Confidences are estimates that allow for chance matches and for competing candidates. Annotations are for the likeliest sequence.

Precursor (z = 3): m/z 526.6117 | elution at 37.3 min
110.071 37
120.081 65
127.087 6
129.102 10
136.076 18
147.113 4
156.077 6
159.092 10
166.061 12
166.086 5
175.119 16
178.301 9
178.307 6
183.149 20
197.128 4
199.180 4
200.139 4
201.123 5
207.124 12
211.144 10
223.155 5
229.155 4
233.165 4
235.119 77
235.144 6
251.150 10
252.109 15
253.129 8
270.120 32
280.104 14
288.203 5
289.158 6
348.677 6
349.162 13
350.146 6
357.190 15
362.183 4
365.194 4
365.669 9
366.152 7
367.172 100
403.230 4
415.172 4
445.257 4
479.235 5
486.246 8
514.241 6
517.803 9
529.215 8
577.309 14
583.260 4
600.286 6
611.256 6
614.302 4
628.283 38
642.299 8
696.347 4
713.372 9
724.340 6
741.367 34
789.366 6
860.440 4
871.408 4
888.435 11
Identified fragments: 110.071 (imm. H), 120.081 (imm. F), 136.076 (imm. Y), 183.149 (int. IP-CO), 207.124 (int. PH-CO), 211.144 (int. IP), 235.119 (int. PH), 235.144 (a2), 252.109 (y2-H2O), 270.120 (y2), 289.158 (y5²⁺), 349.162 (y3-H2O), 350.146 (y3-NH3), 362.183 (b6-H2O²⁺), 365.194 (int. HNI), 366.152 (int. NHN), 367.172 (y3), 415.172 (int. YNH), 445.257 (int. PIPH), 479.235 (int. NHNI), 486.246 (a4), 514.241 (b4), 529.215 (int. YNHN), 577.309 (y5), 600.286 (a5), 611.256 (b5-NH3), 628.283 (b5), 713.372 (a6), 724.340 (b6-NH3), 741.367 (b6), 860.440 (a7), 871.408 (b7-NH3), 888.435 (b7)
First choice: VYNHNIFIPIPHN
Estimated confidence: high, 99%
Next best: none close
Molecular formula: C75H108N20O18
Calculated mass: 1576.8150 Da
Error: -1.1 ppm
Share of listed intensity explained: 73%
Bonds covered: 7 of 12
Organism: Scylla paramamosain
Neutral mass: 1576.813 Da

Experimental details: Material from Scylla paramamosain was analysed. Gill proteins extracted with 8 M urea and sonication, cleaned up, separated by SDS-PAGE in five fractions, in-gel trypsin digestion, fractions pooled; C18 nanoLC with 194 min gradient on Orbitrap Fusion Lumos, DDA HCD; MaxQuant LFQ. Proteins were proteolysed with trypsin. Tandem mass spectra were obtained on Orbitrap Fusion Lumos by means of HCD fragmentation.